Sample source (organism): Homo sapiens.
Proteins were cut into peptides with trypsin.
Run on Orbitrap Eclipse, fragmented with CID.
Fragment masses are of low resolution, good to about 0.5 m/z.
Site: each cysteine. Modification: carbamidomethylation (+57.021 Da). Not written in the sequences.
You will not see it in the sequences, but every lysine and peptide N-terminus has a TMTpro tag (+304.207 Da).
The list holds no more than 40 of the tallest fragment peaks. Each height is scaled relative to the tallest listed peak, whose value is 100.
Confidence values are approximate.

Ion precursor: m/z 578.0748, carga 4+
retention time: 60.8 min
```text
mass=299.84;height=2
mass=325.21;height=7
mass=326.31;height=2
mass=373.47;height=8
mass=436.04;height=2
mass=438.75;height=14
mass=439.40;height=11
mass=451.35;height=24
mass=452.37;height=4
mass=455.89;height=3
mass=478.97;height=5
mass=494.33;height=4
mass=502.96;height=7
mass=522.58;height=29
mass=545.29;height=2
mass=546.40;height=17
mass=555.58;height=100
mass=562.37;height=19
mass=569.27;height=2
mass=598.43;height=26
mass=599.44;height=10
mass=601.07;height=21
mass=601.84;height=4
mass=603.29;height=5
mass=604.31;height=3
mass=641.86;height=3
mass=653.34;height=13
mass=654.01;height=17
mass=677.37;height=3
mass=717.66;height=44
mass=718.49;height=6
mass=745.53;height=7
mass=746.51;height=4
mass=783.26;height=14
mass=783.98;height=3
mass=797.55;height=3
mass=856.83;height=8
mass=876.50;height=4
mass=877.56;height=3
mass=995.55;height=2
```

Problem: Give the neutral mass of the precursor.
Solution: The value is 2308.270 Da, the product of (m/z − 1.00728) and 4.

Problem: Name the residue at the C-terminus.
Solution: Lysine [K].

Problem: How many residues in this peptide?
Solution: Residue count: 11.

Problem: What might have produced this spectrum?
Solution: NEEKPVQMM[+15.9949]FK
Assignment confidence: confident, 98%

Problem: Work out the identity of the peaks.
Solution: {"b4++": 555.58, "b7++": 717.66, "y2": 598.43, "y1": 451.35, "y7++": 601.07, "b8++": 783.26, "y4++": 438.75, "b6++": 653.34, "y2 M+1": 599.44, "y3++": 373.47, "y3": 745.53, "y5++": 502.96, "y1 M+1": 452.37, "y4": 876.50, "y3 M+1": 746.51, "b3": 677.37, "y4 M+1": 877.56, "y2++": 299.84}

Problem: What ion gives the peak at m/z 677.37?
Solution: Peak m/z 677.37 -> b3: the first 3 residues (NEE), charge 1+.

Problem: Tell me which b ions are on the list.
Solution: b3, b4, b6, b7 and b8.

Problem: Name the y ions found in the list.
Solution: y1, y2, y3, y4, y5 and y7.